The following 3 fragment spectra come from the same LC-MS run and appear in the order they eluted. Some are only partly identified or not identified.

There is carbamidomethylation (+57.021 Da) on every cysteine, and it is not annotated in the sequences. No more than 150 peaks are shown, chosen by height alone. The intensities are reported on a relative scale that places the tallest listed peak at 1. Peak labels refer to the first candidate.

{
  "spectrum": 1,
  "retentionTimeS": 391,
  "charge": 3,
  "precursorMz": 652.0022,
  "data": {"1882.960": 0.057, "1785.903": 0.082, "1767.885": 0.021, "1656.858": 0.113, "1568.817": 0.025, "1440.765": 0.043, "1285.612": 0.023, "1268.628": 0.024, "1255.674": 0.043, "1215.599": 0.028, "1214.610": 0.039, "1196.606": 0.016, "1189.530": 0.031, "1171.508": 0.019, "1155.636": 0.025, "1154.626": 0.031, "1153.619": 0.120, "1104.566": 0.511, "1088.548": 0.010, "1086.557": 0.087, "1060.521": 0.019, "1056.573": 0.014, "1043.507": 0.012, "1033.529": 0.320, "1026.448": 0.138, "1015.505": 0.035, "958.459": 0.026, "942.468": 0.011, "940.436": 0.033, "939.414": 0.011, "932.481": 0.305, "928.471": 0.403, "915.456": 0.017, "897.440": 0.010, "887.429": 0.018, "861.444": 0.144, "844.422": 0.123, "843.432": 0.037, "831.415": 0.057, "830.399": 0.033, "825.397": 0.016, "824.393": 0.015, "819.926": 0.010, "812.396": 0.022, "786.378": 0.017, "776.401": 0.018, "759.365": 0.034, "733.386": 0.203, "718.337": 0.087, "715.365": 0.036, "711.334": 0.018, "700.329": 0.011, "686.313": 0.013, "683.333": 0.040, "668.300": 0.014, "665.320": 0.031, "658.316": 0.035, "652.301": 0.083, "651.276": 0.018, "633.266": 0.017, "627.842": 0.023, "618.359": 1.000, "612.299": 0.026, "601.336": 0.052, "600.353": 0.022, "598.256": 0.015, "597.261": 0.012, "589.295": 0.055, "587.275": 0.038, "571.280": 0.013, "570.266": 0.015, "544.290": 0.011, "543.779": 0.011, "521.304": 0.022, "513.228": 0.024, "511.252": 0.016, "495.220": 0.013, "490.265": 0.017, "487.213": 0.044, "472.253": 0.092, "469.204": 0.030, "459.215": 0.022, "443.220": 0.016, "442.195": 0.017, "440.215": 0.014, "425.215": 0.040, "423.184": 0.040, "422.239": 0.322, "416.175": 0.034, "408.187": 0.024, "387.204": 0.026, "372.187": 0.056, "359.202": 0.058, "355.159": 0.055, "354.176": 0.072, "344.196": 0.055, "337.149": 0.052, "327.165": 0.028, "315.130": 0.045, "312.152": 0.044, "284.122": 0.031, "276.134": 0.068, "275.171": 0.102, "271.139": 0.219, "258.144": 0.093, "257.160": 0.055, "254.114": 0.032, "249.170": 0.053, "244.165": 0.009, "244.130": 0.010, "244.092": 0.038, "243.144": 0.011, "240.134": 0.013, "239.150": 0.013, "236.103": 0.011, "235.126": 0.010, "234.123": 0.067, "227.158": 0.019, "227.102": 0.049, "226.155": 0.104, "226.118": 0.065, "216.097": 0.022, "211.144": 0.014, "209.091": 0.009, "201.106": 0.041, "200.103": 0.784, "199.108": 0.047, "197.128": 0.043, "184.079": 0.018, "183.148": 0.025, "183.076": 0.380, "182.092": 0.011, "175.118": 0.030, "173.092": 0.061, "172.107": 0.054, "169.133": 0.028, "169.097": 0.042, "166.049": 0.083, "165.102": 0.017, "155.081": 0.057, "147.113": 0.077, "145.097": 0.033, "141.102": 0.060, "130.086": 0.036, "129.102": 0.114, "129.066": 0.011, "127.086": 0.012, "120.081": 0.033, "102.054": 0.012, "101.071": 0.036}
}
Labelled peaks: nothing assigned
Interpretation: no peptide assigned

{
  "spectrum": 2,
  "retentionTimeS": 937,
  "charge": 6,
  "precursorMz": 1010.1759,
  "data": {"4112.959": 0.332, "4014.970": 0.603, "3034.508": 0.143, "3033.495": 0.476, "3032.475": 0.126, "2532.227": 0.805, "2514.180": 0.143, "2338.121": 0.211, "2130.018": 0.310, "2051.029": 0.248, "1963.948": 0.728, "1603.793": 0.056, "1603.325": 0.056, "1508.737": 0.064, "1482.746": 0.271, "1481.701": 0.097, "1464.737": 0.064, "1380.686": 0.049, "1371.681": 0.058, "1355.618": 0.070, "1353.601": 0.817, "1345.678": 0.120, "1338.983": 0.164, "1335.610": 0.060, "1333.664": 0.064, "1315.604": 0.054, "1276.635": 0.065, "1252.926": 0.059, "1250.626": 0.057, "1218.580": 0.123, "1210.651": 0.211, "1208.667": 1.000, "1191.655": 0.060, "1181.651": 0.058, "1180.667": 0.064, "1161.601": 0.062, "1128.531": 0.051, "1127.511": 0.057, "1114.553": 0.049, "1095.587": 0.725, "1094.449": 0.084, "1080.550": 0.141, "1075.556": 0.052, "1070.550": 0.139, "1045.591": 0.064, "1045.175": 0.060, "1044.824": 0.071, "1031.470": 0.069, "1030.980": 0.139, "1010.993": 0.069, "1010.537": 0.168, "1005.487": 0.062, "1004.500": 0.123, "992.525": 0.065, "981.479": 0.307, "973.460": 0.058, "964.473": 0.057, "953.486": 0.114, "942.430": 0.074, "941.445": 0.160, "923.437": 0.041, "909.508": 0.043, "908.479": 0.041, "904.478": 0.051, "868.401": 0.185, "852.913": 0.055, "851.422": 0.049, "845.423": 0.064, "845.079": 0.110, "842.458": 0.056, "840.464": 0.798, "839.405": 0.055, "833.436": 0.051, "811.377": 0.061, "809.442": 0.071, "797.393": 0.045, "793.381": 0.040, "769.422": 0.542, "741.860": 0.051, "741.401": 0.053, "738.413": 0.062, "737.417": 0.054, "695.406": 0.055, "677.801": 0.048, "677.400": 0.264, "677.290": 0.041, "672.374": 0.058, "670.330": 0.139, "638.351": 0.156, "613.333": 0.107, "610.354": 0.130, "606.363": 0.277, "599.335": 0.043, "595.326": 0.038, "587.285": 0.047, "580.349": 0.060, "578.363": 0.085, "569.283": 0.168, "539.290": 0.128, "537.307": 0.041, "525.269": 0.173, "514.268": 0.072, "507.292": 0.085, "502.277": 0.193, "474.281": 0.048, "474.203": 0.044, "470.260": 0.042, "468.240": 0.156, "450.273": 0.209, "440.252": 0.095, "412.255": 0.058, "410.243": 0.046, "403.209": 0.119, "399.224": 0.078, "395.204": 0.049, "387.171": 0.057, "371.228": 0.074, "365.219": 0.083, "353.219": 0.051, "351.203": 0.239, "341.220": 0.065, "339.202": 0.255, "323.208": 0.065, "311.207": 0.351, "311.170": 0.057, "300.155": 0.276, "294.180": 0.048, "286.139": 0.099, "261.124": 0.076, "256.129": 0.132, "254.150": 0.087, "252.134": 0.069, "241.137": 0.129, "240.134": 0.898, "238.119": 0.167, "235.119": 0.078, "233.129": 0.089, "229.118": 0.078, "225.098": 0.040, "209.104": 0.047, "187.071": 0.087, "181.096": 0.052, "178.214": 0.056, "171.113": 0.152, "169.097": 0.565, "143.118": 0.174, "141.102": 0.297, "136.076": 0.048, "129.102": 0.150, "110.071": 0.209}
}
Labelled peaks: nothing assigned
Interpretation: no reliable match

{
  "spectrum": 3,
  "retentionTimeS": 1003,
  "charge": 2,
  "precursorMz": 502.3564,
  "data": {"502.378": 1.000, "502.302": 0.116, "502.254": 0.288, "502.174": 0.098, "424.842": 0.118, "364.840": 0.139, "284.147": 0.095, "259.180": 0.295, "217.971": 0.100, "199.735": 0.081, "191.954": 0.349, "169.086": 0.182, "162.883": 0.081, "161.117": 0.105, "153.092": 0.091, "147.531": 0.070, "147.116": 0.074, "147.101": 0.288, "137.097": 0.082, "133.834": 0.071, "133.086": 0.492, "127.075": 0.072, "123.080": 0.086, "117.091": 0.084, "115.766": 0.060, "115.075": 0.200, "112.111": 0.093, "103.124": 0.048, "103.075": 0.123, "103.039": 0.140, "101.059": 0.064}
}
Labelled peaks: nothing assigned
Interpretation: no peptide assigned

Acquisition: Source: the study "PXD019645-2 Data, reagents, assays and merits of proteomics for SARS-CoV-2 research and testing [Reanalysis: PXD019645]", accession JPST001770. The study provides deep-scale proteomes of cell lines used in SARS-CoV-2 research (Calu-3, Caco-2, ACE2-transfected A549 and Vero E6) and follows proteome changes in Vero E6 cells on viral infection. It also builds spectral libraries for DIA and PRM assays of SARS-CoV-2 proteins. Cell line proteomes, deep-scale with peptide fractionation; LC-MS/MS on an Orbitrap Fusion Lumos; reanalysed with MaxQuant. Enzymatic digestion was performed using trypsin. Instrument of acquisition: Orbitrap Fusion Lumos.